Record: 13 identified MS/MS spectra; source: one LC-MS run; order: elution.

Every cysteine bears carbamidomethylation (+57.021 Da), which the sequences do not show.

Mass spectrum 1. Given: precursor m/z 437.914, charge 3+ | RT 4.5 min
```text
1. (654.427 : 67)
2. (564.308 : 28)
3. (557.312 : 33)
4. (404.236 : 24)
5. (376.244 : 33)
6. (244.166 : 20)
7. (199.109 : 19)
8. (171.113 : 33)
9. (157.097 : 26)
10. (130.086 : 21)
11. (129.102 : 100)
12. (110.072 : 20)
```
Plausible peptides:
1. TPSTSSPPGKKPK [90%]
Peak annotations:
y1-H2O: 129.10
y1-NH3: 130.09
a2: 171.11
b2: 199.11
y2: 244.17
y7++: 376.24
y11++: 557.31
y6: 654.43

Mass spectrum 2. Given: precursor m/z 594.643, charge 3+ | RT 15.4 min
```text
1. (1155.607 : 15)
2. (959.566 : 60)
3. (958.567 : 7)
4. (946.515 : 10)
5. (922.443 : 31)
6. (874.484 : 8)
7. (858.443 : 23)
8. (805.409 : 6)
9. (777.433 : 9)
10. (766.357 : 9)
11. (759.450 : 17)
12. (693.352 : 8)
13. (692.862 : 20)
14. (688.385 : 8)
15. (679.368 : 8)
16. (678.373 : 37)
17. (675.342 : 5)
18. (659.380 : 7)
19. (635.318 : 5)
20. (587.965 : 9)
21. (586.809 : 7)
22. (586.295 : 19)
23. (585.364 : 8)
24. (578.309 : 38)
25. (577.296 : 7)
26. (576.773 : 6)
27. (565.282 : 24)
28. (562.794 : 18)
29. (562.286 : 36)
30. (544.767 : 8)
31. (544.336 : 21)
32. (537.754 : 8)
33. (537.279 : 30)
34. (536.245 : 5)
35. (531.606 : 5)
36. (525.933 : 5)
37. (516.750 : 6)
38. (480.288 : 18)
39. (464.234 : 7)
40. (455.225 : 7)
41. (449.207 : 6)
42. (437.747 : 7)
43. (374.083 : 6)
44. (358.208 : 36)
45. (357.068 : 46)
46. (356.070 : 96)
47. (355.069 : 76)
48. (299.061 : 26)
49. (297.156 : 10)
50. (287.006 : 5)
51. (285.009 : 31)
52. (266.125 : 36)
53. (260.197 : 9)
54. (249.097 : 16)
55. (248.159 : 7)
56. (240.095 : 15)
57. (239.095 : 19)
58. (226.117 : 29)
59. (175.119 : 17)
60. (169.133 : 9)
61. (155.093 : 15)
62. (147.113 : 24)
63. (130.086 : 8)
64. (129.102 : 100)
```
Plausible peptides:
1. TAPQASAPGSNSQVKPGGK [90%]
Peak annotations:
y1-H2O: 129.10
y1-NH3: 130.09
y1: 147.11
y4: 358.21
y17+++: 537.28
y12++: 578.31
y6: 585.36
y15++: 692.86
y17++: 805.41
y12: 1155.61

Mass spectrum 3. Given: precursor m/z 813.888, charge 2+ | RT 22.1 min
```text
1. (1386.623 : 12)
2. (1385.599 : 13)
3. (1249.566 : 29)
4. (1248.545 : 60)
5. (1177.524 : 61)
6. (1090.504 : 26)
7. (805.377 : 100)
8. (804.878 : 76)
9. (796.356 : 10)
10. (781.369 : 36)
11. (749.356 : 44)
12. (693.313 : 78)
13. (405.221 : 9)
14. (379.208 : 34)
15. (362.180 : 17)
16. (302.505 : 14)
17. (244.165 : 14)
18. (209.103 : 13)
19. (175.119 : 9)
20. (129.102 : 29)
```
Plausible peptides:
1. QLHASSTCGLNGPER [90%]
Peak annotations:
y1: 175.12
int. HA: 209.10
b3-NH3: 362.18
b3: 379.21
y13++: 693.31
precursor-H2O++: 804.88
precursor-NH3++: 805.38
y10: 1090.50
y11: 1177.52

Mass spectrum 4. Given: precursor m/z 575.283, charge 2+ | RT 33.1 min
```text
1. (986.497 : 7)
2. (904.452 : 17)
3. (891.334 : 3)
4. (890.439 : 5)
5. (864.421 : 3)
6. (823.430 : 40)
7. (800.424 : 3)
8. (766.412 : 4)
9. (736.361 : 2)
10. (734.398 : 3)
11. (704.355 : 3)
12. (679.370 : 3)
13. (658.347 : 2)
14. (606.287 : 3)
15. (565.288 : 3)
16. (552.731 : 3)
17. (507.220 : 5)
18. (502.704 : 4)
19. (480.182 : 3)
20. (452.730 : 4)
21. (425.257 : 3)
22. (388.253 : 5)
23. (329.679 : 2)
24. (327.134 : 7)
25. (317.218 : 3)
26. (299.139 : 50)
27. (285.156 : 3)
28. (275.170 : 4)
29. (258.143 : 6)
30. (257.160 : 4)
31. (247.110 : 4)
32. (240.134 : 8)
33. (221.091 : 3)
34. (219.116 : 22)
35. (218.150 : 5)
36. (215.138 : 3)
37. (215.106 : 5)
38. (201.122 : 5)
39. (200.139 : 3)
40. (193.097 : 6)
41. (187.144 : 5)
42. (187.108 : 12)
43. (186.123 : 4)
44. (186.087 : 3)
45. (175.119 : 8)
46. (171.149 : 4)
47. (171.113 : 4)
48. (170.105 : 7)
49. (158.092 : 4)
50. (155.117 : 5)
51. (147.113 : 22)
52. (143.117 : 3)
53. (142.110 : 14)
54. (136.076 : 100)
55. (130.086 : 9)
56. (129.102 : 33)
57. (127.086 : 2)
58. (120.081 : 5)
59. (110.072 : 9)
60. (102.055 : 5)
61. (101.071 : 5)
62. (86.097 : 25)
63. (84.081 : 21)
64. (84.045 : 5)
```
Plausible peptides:
1. YYGSYQAVAK [99%]
Peak annotations:
imm(Q-NH3): 84.05
imm(K-NH3): 84.08
imm(Q): 101.07
y1-H2O: 129.10
y1-NH3: 130.09
imm(Y): 136.08
int. AV-CO: 143.12
y1: 147.11
int. AV: 171.11
int. YG-CO: 193.10
y2-H2O: 200.14
y2-NH3: 201.12
y2: 218.15
int. YG: 221.09
a2: 299.14
y3: 317.22
b2: 327.13
y4: 388.25
y7: 766.41
y8: 823.43
y9: 986.50

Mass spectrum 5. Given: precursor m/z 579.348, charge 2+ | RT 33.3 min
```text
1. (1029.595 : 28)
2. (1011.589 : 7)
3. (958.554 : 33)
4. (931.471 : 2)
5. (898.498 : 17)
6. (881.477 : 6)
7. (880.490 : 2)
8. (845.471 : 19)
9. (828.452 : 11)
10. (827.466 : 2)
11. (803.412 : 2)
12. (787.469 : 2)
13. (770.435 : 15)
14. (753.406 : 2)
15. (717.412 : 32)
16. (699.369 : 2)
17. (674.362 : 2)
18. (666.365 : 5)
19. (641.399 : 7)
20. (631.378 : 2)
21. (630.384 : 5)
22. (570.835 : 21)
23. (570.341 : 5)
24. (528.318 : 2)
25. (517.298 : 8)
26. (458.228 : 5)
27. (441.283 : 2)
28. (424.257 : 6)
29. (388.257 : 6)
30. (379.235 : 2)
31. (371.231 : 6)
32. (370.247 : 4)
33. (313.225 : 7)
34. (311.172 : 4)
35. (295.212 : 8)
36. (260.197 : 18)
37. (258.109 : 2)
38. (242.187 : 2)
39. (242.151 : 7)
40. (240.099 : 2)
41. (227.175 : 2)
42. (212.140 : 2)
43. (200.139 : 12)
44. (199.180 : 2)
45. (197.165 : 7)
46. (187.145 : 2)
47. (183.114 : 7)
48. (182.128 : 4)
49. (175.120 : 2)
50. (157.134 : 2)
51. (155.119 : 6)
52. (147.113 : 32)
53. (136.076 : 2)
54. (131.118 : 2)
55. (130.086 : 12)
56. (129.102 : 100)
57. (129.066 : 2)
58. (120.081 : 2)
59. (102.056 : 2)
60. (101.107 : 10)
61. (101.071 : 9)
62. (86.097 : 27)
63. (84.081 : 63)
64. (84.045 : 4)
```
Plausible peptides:
1. KALQSLEQLK [99%]
Peak annotations:
imm(E-H2O): 84.05
imm(K-NH3): 84.08
imm(L/I): 86.10
imm(Q): 101.07
a1: 101.11
imm(E): 102.06
y1-H2O: 129.10
y1-NH3: 130.09
y1: 147.11
b2-H2O: 182.13
b2-NH3: 183.11
b2: 200.14
int. EQ-H2O: 240.10
int. LQ: 242.15
y2-H2O: 242.19
int. EQ: 258.11
y2: 260.20
b3-H2O: 295.21
b3: 313.23
y3-H2O: 370.25
y3-NH3: 371.23
y3: 388.26
b4-NH3: 424.26
b4: 441.28
int. QSLE: 458.23
y4: 517.30
b5: 528.32
precursor-H2O++: 570.34
precursor-NH3++: 570.84
y5: 630.38
b6: 641.40
y6: 717.41
b7-NH3: 753.41
b7: 770.44
y7-H2O: 827.47
y7-NH3: 828.45
y7: 845.47
b8-H2O: 880.49
b8-NH3: 881.48
b8: 898.50
y8: 958.55
b9: 1011.59
y9: 1029.60

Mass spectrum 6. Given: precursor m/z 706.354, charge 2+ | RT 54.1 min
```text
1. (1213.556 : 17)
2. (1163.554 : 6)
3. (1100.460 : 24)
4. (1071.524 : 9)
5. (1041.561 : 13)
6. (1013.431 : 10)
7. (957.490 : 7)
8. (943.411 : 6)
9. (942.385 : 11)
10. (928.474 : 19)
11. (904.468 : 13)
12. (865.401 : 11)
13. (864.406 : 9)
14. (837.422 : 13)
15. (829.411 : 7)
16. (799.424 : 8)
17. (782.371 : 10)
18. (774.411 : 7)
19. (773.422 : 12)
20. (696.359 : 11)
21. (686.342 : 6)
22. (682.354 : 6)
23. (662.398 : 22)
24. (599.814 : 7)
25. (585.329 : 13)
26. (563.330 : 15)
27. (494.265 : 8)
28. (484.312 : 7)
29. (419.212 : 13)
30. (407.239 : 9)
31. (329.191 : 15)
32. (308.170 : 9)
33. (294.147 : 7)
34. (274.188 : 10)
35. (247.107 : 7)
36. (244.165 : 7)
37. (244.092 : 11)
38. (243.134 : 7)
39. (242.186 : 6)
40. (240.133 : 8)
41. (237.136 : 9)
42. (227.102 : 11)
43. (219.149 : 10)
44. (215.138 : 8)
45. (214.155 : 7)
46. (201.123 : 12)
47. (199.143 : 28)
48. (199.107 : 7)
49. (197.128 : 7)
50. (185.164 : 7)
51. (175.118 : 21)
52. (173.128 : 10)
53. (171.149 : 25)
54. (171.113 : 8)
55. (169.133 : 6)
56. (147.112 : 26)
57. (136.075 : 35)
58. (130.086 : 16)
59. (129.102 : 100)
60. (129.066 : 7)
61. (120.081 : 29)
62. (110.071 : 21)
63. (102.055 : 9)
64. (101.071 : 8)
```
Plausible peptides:
1. VVLSACSDYLER [90%]
Peak annotations:
imm(E): 102.06
imm(Y): 136.08
a2: 171.15
y1: 175.12
b2: 199.14
y6: 782.37
y7: 942.39
y8: 1013.43
y9: 1100.46
y10: 1213.56

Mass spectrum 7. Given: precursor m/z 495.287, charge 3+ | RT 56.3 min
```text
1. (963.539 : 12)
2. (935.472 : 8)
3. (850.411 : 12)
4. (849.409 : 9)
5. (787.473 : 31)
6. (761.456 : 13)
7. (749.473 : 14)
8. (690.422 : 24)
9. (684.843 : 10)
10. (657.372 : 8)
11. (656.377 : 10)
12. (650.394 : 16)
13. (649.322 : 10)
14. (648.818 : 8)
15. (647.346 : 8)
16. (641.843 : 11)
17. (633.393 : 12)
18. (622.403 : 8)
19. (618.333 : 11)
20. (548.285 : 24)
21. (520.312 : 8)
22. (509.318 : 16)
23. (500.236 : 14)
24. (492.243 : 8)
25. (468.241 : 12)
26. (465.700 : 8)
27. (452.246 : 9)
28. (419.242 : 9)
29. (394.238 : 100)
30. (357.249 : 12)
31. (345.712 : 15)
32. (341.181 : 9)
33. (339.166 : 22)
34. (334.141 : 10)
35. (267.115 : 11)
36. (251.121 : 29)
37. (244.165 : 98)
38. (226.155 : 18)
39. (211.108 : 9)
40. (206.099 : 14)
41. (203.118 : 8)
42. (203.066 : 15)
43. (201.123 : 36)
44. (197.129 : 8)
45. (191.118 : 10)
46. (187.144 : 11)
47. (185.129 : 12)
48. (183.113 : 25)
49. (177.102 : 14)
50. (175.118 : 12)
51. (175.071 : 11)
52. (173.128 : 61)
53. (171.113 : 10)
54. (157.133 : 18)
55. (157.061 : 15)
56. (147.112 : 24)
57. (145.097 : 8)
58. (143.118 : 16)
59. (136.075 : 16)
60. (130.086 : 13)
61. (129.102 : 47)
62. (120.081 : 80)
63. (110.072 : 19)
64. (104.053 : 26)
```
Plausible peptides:
1. ARPIALNTVELMR [90%]
Peak annotations:
imm(M): 104.05
y1: 175.12
y3: 419.24
b5: 509.32
y4: 548.29
b6: 622.40
y5: 647.35

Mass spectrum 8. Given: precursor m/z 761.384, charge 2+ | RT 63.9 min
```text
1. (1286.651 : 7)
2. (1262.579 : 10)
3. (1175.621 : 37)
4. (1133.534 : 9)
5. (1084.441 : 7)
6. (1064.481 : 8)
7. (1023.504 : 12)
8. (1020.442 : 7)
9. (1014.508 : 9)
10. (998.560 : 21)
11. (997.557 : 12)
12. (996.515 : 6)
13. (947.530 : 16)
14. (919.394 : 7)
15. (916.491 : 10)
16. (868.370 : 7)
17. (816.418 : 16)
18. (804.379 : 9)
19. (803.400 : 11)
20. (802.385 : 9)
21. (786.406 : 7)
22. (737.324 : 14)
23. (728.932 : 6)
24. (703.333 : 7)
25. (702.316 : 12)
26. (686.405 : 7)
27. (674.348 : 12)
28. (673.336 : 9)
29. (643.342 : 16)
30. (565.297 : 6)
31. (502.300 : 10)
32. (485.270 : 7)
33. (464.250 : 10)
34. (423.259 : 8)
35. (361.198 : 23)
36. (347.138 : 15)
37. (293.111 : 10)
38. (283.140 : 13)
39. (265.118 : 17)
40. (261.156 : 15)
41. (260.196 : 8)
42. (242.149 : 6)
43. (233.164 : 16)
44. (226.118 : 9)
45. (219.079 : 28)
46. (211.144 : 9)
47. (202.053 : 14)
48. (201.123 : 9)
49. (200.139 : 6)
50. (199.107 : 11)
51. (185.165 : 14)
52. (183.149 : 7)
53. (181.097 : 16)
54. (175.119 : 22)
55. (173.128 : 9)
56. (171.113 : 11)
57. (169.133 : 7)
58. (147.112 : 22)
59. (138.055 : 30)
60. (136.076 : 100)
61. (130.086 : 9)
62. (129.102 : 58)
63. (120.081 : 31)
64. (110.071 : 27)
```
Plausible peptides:
1. AM(+15.99)QPMGGFAIQLNK [90%]
Peak annotations:
imm(F): 120.08
y1-H2O: 129.10
y1-NH3: 130.09
y1: 147.11
b2: 219.08
y2: 261.16
b3-CH4SO: 283.14
b3: 347.14
y4-NH3: 485.27
y4: 502.30
y9: 947.53
y11: 1175.62
y12-NH3: 1286.65

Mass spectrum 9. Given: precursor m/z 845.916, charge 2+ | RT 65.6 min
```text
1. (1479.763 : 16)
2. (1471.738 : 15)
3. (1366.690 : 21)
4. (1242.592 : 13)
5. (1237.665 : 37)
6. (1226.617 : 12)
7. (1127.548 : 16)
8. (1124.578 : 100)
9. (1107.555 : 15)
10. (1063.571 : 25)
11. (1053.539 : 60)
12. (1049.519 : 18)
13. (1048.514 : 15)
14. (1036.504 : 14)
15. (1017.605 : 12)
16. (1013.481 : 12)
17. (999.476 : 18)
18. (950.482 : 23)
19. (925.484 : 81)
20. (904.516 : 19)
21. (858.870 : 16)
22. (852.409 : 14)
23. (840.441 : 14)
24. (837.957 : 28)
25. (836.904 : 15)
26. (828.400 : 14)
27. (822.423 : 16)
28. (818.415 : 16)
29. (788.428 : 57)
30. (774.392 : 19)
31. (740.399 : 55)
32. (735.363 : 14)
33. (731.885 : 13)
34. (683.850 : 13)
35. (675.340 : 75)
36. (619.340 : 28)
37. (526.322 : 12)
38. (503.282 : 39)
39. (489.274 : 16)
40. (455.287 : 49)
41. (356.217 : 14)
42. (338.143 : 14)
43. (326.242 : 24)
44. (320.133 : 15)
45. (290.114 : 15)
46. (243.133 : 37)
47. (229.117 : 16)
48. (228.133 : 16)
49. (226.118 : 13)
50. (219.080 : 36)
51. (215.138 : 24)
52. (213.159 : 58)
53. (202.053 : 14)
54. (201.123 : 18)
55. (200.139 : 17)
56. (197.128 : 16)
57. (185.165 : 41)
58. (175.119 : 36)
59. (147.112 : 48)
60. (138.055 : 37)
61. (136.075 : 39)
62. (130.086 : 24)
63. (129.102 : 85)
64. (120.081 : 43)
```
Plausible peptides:
1. FSLTDKFYADQLDK [85%]
2. AM(+15.99)ASSYLQYDNLGIK selected as M+1 [5%]
Peak annotations under the best match:
imm(F): 120.08
y1-H2O: 129.10
y1-NH3: 130.09
imm(Y): 136.08
y1: 147.11
y4: 503.28
b6-NH3: 675.34
precursor-H2O++: 836.90
y7: 852.41
y8: 999.48
y10: 1242.59
Probably co-isolated: LVLEIAQHLGENTVR [z=2] - y1 175.12, b2 213.16, b3 326.24, b4 455.29, y4 489.27, y7 788.43, y8 925.48, b9 1017.61, y9 1053.54, y10 1124.58, y11 1237.67

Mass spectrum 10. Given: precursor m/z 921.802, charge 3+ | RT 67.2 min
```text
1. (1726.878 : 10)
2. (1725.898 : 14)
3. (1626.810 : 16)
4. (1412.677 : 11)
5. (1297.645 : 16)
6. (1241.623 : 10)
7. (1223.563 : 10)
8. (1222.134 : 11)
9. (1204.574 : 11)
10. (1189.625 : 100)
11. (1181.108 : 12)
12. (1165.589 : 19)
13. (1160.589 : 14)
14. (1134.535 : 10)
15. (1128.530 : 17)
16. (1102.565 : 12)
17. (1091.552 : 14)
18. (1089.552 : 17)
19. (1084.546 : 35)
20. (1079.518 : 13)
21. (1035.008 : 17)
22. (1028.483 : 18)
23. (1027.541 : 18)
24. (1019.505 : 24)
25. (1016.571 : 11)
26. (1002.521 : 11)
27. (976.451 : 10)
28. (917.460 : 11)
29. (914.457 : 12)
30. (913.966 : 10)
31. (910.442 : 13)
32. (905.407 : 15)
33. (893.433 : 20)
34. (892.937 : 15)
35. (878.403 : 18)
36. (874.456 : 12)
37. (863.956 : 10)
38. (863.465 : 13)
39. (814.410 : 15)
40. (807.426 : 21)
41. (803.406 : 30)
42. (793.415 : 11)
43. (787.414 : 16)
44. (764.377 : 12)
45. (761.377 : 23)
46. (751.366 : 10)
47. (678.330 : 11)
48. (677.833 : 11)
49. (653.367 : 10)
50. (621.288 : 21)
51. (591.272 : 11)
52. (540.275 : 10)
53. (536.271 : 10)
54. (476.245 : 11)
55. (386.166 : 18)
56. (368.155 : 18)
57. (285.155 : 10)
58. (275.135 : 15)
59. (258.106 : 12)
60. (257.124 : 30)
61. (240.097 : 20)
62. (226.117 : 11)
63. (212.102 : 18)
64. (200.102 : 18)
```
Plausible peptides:
1. EGAQPINSQIVTLDHASGAIGLDQSNK [99%]
Peak annotations:
b3-H2O: 240.10
int. GAQ: 257.12
b3: 258.11
b4-H2O: 368.16
b4: 386.17
y4: 476.25
y11-H2O++: 536.27
int. PINSQ: 540.28
y5: 591.27
y7: 761.38
y8: 874.46
y10: 1002.52
y21++: 1084.55
y11: 1089.55
y12: 1160.59
y23-NH3++: 1181.11
y23++: 1189.63
y13: 1297.65
y14: 1412.68
y16: 1626.81
Probably co-isolated: VANFKPFIVVEEQKDPDPEFSTVK [z=3] - b3 285.16, y7 807.43, y9 1019.51, y10 1134.54

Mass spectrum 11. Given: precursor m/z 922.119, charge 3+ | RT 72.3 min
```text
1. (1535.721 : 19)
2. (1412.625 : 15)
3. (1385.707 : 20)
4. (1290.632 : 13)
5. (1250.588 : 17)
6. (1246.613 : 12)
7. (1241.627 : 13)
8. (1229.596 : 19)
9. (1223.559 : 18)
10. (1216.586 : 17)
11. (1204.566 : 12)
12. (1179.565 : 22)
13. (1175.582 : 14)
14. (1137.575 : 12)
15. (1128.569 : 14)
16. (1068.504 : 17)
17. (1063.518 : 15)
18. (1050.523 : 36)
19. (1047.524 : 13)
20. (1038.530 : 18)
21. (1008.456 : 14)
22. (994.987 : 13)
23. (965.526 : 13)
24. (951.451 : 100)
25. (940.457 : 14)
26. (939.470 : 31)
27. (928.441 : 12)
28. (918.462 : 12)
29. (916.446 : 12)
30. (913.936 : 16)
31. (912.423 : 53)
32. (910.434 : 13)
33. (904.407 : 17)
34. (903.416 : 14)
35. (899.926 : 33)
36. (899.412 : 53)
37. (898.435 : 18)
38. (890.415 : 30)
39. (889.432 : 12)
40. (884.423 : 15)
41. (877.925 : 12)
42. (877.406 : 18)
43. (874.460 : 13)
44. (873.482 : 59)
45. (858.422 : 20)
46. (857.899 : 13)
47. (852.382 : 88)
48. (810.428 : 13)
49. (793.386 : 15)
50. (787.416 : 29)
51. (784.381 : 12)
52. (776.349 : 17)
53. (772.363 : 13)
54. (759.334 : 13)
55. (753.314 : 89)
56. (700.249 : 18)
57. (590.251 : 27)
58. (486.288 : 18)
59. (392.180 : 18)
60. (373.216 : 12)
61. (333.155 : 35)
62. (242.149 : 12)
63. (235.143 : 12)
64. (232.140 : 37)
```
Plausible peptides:
1. NAFSAGDLPIKDPSTAEVVVYNEDGR [90%]
Peak annotations:
y2: 232.14
b3: 333.16
y5: 590.25
y6: 753.31
b8-NH3: 759.33
b8: 776.35
b16-H2O++: 784.38
b16++: 793.39
y7: 852.38
b18-H2O++: 898.44
precursor-NH3+++: 916.45
y8: 951.45
y18++: 994.99
y9: 1050.52
y21-H2O++: 1128.57
y21++: 1137.58
y10: 1179.57
y23++: 1216.59
b12: 1229.60
y11: 1250.59
y14: 1535.72

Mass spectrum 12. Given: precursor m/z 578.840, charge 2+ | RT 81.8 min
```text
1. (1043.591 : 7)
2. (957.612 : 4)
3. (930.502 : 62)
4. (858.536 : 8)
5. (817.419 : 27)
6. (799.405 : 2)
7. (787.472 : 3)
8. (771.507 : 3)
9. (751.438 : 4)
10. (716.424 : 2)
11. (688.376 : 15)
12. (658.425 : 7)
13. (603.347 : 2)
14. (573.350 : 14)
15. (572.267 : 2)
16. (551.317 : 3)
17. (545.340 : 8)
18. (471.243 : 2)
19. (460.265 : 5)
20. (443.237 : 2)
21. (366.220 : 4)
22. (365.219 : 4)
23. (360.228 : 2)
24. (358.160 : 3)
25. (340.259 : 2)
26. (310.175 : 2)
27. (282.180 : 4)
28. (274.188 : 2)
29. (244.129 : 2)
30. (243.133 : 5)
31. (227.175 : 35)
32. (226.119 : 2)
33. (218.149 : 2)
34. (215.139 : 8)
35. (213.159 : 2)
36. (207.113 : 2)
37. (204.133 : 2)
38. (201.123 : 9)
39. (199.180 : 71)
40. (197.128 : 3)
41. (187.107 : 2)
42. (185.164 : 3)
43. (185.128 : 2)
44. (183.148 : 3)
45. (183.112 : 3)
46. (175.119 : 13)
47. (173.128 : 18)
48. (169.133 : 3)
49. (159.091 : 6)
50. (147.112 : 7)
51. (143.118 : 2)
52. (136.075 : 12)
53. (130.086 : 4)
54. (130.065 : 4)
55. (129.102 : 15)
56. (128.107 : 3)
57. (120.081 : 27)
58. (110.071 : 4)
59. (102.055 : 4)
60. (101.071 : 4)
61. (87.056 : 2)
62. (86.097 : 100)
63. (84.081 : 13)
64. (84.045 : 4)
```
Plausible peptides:
1. IIIEDLWVR [99%]
Peak annotations:
imm(E-H2O): 84.05
imm(L/I): 86.10
imm(E): 102.06
imm(W): 159.09
y1: 175.12
a2: 199.18
int. IE-CO: 215.14
b2: 227.18
int. IE: 243.13
y2: 274.19
b3: 340.26
int. IED: 358.16
y3-NH3: 443.24
y3: 460.27
int. IIED: 471.24
y4: 573.35
y5: 688.38
y6-H2O: 799.41
y6: 817.42
y7: 930.50
y8: 1043.59
Probably co-isolated: VTVSLLGSLIR [z=2] - b2 201.12, y5 545.34, y6 658.43, y7 771.51, y8 858.54, y9 957.61

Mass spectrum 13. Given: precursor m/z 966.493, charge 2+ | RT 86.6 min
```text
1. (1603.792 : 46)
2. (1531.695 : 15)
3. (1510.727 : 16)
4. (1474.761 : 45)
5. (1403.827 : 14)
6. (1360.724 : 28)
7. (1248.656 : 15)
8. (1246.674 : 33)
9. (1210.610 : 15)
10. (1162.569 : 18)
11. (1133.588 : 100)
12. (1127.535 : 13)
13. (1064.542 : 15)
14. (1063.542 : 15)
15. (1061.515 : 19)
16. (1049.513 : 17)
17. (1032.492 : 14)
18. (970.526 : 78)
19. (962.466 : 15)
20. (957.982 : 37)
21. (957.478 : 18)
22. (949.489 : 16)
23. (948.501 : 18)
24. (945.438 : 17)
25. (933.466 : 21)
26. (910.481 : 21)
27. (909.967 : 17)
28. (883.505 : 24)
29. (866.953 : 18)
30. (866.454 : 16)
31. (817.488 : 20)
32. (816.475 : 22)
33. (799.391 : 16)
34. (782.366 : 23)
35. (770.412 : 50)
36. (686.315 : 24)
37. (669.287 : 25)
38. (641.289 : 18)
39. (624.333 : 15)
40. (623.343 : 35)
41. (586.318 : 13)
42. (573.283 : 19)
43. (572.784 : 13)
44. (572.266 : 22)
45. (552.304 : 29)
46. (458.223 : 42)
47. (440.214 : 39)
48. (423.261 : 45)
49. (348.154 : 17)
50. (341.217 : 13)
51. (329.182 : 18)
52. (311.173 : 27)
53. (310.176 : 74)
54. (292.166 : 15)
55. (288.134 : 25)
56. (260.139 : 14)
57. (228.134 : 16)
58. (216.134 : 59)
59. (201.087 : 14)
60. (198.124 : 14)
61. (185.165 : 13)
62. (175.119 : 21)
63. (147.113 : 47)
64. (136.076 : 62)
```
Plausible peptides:
1. (+42.01)-ASKENNLYSLFAELYK [99%]
Peak annotations:
imm(Y): 136.08
y1: 147.11
int. SK-H2O: 198.12
b2: 201.09
int. SK: 216.13
int. NL: 228.13
y2-H2O: 292.17
y2: 310.18
b3-H2O: 311.17
b3: 329.18
int. FAE: 348.15
y3: 423.26
b4-H2O: 440.21
b4: 458.22
y4: 552.30
b5: 572.27
b10-H2O++: 572.78
b10-NH3++: 573.28
y5: 623.34
b6-NH3: 669.29
b6: 686.32
y6: 770.41
b7-NH3: 782.37
b7: 799.39
y14++: 866.45
y14++ 13C: 866.95
y7: 883.51
y15++: 909.97
b8-NH3: 945.44
precursor-H2O++: 957.48
precursor-NH3++: 957.98
b8: 962.47
y8: 970.53
y9: 1133.59
b10: 1162.57
y10: 1246.67
y11: 1360.72
y12: 1474.76
y13: 1603.79

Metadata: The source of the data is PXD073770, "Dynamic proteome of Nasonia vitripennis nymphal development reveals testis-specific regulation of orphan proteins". The biological material was derived from Nasonia vitripennis. Peptides were produced with trypsin as the protease. What were the spectra measured on? Q Exactive HF.